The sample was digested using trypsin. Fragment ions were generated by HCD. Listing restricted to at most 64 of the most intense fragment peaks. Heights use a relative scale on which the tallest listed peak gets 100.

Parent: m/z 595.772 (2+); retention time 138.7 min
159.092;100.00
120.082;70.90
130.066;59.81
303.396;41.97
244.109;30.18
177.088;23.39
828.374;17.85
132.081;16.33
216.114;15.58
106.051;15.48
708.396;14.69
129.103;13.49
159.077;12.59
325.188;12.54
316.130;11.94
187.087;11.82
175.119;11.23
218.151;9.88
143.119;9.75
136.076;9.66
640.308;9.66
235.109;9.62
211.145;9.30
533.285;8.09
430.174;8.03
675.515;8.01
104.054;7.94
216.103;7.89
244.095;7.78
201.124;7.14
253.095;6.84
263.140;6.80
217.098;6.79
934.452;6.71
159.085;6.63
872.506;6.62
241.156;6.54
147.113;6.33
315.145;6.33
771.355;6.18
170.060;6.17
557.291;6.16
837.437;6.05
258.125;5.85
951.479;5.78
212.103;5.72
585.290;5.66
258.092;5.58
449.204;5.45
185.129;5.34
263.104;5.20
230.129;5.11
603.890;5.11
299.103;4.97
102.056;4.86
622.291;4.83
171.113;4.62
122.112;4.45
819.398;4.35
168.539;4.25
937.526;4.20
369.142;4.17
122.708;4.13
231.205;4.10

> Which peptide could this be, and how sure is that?
WENPLMGWAS [confident]

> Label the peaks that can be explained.
- y1+, 106.051
- y2+, 177.088
- b2+, 316.130
- b3+, 430.174
- b5+, 640.308
- b6+, 771.355
- b7+, 828.374
- y2-H2O+, 159.077
- int GWA, 315.145
- int NPL, 325.188
- int PLMGW, 585.290
- E immonium, 102.056
- M immonium, 104.054
- W immonium, 159.092